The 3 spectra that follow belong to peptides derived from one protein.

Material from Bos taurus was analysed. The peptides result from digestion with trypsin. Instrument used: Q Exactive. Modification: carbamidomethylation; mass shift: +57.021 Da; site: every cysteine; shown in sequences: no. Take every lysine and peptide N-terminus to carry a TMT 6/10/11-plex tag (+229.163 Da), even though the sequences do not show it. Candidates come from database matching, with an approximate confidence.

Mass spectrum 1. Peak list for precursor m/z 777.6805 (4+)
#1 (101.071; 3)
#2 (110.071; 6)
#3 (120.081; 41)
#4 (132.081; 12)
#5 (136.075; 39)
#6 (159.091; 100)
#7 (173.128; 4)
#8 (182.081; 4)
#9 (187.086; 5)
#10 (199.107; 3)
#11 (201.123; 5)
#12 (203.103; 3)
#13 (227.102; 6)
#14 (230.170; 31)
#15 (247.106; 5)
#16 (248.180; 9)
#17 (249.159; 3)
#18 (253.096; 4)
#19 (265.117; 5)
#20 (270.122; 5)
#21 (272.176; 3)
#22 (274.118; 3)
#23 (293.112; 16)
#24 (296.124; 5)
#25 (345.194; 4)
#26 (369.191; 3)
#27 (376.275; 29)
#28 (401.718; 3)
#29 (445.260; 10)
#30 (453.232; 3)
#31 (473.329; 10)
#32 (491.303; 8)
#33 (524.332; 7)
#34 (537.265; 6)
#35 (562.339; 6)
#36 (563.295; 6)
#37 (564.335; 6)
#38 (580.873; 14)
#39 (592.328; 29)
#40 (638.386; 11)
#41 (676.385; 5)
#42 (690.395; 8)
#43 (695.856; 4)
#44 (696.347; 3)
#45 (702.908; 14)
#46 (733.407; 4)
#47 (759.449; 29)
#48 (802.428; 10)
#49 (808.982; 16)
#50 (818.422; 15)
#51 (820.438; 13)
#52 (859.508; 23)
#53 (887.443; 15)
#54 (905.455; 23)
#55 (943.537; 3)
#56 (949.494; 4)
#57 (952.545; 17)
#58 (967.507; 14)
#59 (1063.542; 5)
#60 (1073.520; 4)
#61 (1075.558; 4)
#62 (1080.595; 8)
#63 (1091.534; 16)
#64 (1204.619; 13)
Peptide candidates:
1) SQFPESWLWTVIEDLKQADK [0.99]
Peak identities: Imm-W at 159.09; Imm-F at 120.08; cleaved tag at 230.17; y9^2+ at 759.45; y1 at 376.28; b3 at 592.33; y11^2+ at 859.51; b6 at 905.46; y12^2+ at 952.55; b7 at 1091.53; y10^2+ at 808.98; b5 at 818.42; b6-18 at 887.44; y6^2+ at 580.87; y8^2+ at 702.91; b8 at 1204.62; y7^2+ at 638.39; b2 at 445.26; y2 at 491.30; y4 at 690.40; y5^2+ at 524.33; internal-PE at 227.10; a3 at 564.34; y3 at 562.34; internal-TV at 201.12; a7 at 1063.54; internal-TV-28 at 173.13; b7-18 at 1073.52; Imm-Q at 101.07; internal-SW at 274.12; internal-PE-28 at 199.11; y12-18^2+ at 943.54

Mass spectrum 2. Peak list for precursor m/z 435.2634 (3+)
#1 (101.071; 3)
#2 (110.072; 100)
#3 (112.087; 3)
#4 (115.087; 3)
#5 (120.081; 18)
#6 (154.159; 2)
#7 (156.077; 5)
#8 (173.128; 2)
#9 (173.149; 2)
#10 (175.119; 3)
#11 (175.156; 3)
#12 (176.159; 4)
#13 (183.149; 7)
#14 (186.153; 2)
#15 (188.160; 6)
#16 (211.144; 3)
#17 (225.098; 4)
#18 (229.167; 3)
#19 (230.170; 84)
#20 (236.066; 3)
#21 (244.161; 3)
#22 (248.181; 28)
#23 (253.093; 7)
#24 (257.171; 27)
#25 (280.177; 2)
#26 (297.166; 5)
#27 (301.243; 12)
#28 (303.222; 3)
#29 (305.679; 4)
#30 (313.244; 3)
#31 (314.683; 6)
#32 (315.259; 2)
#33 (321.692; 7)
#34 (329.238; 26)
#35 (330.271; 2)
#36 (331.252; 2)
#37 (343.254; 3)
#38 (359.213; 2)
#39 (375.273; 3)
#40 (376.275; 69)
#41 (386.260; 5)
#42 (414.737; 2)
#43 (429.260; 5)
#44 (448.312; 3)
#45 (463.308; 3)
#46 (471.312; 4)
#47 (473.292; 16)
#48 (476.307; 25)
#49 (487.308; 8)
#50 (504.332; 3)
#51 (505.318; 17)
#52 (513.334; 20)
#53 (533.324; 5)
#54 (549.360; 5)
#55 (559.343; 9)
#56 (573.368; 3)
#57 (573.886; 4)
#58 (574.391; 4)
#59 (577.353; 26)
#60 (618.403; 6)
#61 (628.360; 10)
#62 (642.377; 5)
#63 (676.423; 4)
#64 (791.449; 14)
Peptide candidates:
1) VFTVDHK [0.99]
Peak identities: Imm-H at 110.07; cleaved tag at 230.17; y1 at 376.28; y2^2+ at 257.17; b1 at 329.24; b3 at 577.35; b2 at 476.31; y2 at 513.33; Imm-F at 120.08; b5 at 791.45; a1 at 301.24; y3 at 628.36; b3-18 at 559.34; internal-DH at 253.09; y3^2+ at 314.68; a3 at 549.36; precursor-18^3+ at 429.26; y3-18^2+ at 305.68; internal-DH-28 at 225.10; b4 at 676.42; a2 at 448.31

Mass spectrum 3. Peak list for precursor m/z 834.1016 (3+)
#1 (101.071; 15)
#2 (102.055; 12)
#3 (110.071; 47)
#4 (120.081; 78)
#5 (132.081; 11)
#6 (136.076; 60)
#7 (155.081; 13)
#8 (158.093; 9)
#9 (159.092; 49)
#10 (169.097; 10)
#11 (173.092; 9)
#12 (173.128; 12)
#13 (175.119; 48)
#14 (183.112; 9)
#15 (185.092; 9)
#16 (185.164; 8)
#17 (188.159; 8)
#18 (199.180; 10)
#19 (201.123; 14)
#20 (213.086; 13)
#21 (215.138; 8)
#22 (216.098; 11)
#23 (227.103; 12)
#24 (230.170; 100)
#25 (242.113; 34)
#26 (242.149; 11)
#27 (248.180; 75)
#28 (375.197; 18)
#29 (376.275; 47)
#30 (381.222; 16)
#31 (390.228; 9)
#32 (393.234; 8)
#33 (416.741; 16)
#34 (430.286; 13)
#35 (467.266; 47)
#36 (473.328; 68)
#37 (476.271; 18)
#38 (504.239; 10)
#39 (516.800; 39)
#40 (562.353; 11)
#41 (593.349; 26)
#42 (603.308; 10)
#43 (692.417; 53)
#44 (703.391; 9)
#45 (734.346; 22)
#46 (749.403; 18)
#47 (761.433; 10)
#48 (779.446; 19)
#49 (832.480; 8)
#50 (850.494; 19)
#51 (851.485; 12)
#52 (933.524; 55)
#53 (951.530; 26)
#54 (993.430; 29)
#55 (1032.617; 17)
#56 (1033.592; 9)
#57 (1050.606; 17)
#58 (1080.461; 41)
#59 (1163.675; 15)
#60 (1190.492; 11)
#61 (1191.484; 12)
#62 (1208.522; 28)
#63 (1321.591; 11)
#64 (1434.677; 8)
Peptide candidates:
1) SIYVSATVILQSGSDM(ox)VEAER [0.99]
Peak identities: cleaved tag at 230.17; Imm-Y at 136.08; b7-18 at 933.52; b4 at 692.42; y1 at 175.12; b7 at 951.53; b3 at 593.35; b5 at 779.45; b6 at 850.49; y3 at 375.20; b8 at 1050.61; Imm-Q at 101.07; b9 at 1163.68; b2 at 430.29; Imm-E at 102.06; y5 at 603.31; b5-18 at 761.43; y4 at 504.24; y1-17 at 158.09; b6-18 at 832.48

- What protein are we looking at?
  Complement C3 (C3, Q2UVX4).